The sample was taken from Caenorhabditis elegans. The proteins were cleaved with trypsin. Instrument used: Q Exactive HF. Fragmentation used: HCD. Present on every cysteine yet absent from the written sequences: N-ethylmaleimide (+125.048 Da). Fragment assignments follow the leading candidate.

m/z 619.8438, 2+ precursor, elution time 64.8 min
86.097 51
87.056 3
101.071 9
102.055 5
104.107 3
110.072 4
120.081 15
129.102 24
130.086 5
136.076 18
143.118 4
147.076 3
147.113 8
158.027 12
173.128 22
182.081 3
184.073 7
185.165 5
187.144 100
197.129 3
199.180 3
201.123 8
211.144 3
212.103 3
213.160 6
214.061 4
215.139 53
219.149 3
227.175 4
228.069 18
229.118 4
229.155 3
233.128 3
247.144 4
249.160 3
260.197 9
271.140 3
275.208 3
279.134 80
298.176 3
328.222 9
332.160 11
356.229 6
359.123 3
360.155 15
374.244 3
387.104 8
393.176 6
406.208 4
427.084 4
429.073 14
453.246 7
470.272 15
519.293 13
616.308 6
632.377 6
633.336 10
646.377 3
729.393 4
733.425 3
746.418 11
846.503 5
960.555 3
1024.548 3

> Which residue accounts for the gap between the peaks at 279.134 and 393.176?
The distance between the peaks is 114.042, which fits the residue mass of asparagine (N), 114.043.

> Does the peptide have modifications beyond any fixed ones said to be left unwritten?
Modified: yes (a diglycine remnant of ubiquitin on K5).

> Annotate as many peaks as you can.
182.081: y1
279.134: y2
393.176: y3
1024.548: y7
215.139: b2
328.222: b3
733.425: b5
846.503: b6
960.555: b7
197.129: b2-H2O
187.144: a2
199.180: int(LL-CO)
212.103: int(NP)
227.175: int(LL)
356.229: int(K(gg)L)
406.208: int(YK(gg))
470.272: int(K(gg)LN)
519.293: int(LYK(gg))
632.377: int(LLYK(gg))
633.336: int(YK(gg)LN)
86.097: immonium L/I
87.056: immonium N
136.076: immonium Y

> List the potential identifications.
TLLYK(gg)LNPY, probability 99%